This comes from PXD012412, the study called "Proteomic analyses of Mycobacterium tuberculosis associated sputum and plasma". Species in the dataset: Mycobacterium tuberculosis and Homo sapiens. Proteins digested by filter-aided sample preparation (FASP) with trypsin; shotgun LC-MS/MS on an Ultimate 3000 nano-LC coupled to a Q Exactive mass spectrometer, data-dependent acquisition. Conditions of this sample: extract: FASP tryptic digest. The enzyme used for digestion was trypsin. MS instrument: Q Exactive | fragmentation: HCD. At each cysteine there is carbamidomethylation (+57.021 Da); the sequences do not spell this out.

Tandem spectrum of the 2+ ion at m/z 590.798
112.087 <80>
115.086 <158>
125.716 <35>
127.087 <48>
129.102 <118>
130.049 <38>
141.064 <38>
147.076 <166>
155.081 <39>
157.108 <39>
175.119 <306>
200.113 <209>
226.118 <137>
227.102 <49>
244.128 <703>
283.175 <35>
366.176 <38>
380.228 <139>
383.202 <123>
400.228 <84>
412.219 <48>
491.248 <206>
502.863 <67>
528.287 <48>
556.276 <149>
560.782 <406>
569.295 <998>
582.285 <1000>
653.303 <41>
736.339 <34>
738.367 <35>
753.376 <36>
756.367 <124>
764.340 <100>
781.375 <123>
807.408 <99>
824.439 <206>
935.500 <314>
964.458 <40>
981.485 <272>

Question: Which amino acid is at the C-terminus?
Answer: Arginine, written R.

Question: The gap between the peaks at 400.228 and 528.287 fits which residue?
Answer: gap=128.059; residue=glutamine (Q); residue mass=128.059

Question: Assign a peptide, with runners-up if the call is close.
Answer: {"[Carbamyl]-RPQGGNQPQR": 0.85}

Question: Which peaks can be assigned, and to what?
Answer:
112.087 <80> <R-NH3 immonium>
115.086 <158> <none>
125.716 <35> <none>
127.087 <48> <none>
129.102 <118> <none>
130.049 <38> <none>
141.064 <38> <none>
147.076 <166> <none>
155.081 <39> <none>
157.108 <39> <y1-H2O>
175.119 <306> <y1>
200.113 <209> <b1>
226.118 <137> <none>
227.102 <49> <none>
244.128 <703> <none>
283.175 <35> <none>
366.176 <38> <none>
380.228 <139> <none>
383.202 <123> <y3-NH3>
400.228 <84> <y3>
412.219 <48> <none>
491.248 <206> <y9++>
502.863 <67> <none>
528.287 <48> <y4>
556.276 <149> <none>
560.782 <406> <none>
569.295 <998> <none>
582.285 <1000> <prec-NH3++>
653.303 <41> <b6>
736.339 <34> <none>
738.367 <35> <none>
753.376 <36> <a7>
756.367 <124> <y7>
764.340 <100> <b7-NH3>
781.375 <123> <b7>
807.408 <99> <none>
824.439 <206> <none>
935.500 <314> <none>
964.458 <40> <y9-NH3>
981.485 <272> <y9>

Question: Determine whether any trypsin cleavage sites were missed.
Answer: Zero missed sites.